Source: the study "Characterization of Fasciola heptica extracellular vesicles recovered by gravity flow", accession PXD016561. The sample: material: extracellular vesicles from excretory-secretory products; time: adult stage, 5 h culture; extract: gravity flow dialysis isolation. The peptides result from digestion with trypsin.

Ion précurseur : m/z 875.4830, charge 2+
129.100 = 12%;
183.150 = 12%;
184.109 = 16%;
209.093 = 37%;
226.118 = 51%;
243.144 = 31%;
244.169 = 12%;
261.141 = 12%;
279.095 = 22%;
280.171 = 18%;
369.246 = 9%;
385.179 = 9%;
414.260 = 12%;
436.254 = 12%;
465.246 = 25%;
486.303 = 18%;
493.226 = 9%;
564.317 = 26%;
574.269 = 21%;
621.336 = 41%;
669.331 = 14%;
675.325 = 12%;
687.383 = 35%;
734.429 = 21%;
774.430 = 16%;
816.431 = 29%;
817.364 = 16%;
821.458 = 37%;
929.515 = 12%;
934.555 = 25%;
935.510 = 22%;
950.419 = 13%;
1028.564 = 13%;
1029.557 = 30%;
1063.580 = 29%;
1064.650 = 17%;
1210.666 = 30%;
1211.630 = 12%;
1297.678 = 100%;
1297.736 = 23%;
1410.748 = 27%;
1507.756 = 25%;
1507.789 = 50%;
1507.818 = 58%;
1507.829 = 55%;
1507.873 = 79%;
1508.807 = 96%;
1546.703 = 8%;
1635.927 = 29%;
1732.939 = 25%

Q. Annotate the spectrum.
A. y4 at 465.246, y5 at 564.317, y6 at 621.336, y7 at 734.429, y8 at 821.458, y10 at 1063.580, y11 at 1210.666, y12 at 1297.678, y13 at 1410.748, y14 at 1507.818, y15 at 1635.927, b2 at 243.144, b6 at 687.383, b7 at 816.431, b8 at 929.515, b2-NH3 at 226.118, b4-NH3 at 436.254

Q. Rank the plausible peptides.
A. NKPISFEISIGVFGNK (prob. 99%)